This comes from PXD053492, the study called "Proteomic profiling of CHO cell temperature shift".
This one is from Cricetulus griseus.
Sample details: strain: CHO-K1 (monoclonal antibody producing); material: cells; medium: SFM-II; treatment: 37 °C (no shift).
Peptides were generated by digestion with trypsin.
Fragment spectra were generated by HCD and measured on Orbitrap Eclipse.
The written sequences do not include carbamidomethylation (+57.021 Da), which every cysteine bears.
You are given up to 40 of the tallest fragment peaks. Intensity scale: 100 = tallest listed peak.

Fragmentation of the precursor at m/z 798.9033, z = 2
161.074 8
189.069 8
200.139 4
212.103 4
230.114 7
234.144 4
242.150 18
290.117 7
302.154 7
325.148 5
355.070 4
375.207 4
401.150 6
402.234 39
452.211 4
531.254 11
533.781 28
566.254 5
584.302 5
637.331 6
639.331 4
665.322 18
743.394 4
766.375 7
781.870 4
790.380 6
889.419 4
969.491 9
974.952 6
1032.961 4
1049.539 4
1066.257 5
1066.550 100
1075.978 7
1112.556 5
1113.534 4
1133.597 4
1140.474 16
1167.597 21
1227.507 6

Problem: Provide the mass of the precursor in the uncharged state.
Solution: In daltons, 1595.792, from (m/z − 1.00728) × 2.

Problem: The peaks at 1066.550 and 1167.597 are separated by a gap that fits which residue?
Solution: gap=101.047; residue=threonine (T); residue mass=101.048

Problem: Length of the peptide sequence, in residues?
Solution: The peptide has 15 residues.

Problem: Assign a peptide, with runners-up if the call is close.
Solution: GMLQTPPEQNVPASK
P(correct): 99%

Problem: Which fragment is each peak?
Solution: 161.074 a2, 189.069 b2, 212.103 internal QT-H2O, 230.114 internal QT, 234.144 y2, 242.150 internal LQ, 302.154 b3, 402.234 y4, 452.211 internal PPEQ, 531.254 b5, 533.781 y10++, 566.254 internal PPEQN, 584.302 y11++, 639.331 y12-H2O++, 665.322 internal PPEQNV, 743.394 y7, 790.380 parent-NH3++, 969.491 y9, 1066.550 y10, 1167.597 y11

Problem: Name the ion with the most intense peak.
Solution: mz=1066.550; ion=y10; description=the last 10 residues (PPEQNVPASK), charge 1+

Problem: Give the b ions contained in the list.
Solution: b2, b3 and b5.